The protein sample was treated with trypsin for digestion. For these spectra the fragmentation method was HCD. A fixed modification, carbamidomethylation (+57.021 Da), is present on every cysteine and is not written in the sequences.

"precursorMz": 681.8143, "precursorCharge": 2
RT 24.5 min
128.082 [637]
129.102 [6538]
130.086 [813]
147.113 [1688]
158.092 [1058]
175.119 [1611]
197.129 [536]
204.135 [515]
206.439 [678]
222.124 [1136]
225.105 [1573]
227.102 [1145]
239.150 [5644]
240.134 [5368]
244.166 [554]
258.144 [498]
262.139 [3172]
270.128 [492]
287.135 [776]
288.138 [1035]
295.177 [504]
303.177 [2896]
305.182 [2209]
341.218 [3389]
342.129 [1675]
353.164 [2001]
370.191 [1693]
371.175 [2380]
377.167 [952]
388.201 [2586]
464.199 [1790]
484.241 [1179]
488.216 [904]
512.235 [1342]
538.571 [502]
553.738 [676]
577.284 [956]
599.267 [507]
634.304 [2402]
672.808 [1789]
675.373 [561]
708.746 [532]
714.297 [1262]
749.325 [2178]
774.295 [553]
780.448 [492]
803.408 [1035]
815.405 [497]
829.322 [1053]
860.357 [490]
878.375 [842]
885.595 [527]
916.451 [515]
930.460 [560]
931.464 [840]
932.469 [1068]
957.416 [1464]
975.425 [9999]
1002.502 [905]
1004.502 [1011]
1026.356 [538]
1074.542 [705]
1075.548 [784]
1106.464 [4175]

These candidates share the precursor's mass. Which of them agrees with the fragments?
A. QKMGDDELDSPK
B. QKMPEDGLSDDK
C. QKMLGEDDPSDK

B - QKMPEDGLSDDK.

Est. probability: 99%
Assigned peaks: y1-H2O+ 129.102, y1-NH3+ 130.086, y1+ 147.113, internal PE 227.102, b2-H2O+ 239.150, b2-NH3+ 240.134, internal GLS 258.144, y2+ 262.139, internal PED 342.129, b3-H2O+ 370.191, b3-NH3+ 371.175, y3+ 377.167, b3+ 388.201, y4+ 464.199, y9++ 488.216, internal PEDGL 512.235, y10++ 553.738, y5+ 577.284, internal PEDGLS 599.267, y6+ 634.304, precursor-H2O++ 672.808, y7+ 749.325, y8-H2O+ 860.357, y8+ 878.375, y9-H2O+ 957.416, y9+ 975.425, y10+ 1106.464